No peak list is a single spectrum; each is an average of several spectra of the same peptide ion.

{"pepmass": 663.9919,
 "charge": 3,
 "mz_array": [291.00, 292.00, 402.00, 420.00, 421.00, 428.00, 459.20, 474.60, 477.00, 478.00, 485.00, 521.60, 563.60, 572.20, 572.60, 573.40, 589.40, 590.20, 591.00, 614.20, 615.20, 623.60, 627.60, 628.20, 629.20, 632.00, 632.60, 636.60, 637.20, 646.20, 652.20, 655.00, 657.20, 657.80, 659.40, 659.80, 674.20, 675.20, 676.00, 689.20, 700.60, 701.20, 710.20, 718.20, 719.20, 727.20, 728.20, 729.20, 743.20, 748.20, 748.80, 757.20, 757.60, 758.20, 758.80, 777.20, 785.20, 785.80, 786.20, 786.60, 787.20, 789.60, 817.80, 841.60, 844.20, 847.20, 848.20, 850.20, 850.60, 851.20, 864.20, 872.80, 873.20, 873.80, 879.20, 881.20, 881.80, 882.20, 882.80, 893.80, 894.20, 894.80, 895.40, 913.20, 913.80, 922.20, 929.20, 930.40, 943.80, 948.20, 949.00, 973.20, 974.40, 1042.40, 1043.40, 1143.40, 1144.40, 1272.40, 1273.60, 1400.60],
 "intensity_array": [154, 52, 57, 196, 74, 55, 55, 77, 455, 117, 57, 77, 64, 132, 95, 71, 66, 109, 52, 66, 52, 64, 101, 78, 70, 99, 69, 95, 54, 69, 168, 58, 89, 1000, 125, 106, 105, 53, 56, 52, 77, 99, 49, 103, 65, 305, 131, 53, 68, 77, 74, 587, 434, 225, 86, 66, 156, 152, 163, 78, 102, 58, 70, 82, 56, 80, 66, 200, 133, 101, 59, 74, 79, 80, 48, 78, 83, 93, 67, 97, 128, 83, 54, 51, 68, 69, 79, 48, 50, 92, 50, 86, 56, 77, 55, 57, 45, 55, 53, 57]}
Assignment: NLQEEISDLTEQLGESGK - confident, 99%
Modified residues: none
Theoretical neutral mass: 1988.9538 Da
Explained intensity: 48%
Bonds covered: 14 of 17
Peaks accounted for: 291.00 is y3; 420.00 is y4; 421.00 is y4 iso1; 474.60 is y9^2+; 477.00 is y5; 478.00 is y5 iso1; 485.00 is b4; 521.60 is b9^2+; 572.60 is b10^2+; 590.20 is y6; 614.20 is b5; 632.00 is y12^2+; 636.60 is b11^2+; 657.80 is prec-H2O^3+; 701.20 is y7-NH3 or b12^2+; 710.20 is b6-NH3; 718.20 is y7; 727.20 is b6; 728.20 is b6 iso1; 757.20 is b13^2+; 785.80 is b14^2+; 817.80 is y15^2+; 847.20 is y8; 850.20 is b15^2+; 882.20 is y16^2+; 894.20 is b16^2+; 929.20 is b8; 948.20 is y9; 1042.40 is b9; 1143.40 is b10; 1144.40 is b10 iso1; 1272.40 is b11; 1273.60 is b11 iso1; 1400.60 is b12

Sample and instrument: The biological material was derived from Danio rerio. Precursor fragmentation: CID. Fragment m/z values are accurate only to about 0.5.